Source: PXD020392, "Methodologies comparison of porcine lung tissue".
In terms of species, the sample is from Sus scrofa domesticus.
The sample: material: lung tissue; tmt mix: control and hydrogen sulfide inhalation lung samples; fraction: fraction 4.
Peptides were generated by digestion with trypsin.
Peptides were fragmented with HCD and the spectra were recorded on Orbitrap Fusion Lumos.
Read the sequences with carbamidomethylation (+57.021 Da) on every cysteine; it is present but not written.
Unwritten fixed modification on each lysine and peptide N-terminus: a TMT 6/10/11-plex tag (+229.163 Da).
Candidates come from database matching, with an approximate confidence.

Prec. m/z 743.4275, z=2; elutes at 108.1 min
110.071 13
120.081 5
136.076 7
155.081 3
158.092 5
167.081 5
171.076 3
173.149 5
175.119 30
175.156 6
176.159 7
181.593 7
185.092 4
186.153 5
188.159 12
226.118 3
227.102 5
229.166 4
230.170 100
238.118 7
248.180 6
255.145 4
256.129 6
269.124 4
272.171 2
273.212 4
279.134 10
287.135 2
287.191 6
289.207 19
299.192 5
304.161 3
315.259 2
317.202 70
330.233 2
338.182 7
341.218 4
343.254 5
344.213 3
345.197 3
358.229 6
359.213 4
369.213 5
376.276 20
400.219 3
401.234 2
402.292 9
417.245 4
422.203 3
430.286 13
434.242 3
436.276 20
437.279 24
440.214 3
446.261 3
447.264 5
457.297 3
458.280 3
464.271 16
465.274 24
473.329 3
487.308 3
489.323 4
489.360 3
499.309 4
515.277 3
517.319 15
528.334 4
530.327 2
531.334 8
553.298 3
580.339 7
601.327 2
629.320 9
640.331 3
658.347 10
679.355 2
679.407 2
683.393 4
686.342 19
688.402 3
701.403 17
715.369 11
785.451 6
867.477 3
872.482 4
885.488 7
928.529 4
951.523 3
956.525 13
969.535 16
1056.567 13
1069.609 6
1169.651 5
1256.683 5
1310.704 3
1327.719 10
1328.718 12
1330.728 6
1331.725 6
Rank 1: SISPSPSAILER
Match confidence: high, 99%
Formula: C62[13C]4H113N16[15N]O21
Monoisotopic mass: 1484.8401 Da
Error: +0.2 ppm
Intensity explained: 49%
Bonds covered: 11 of 11
Residues the ladder does not order: none
Annotation: {"230.170": "tag ion", "317.202": "b1", "175.119": "y1", "289.207": "a1", "701.403": "b5", "969.535": "y9", "517.319": "b3", "1056.567": "y10", "956.525": "b8", "430.286": "b2", "402.292": "a2", "885.488": "b7", "238.118": "int. PSA-H2O", "785.451": "y7", "256.129": "int. PSA", "1069.609": "b9", "1169.651": "y11", "369.213": "int. PSAI", "158.092": "y1-NH3", "683.393": "b5-H2O", "928.529": "a8", "417.245": "y3", "489.323": "a3", "499.309": "b3-H2O", "872.482": "y8", "951.523": "y9-H2O", "553.298": "int. PSPSAI", "440.214": "int. PSPSA", "688.402": "y6", "867.477": "b7-H2O", "400.219": "y3-NH3", "304.161": "y2", "530.327": "y4", "287.135": "y2-NH3"}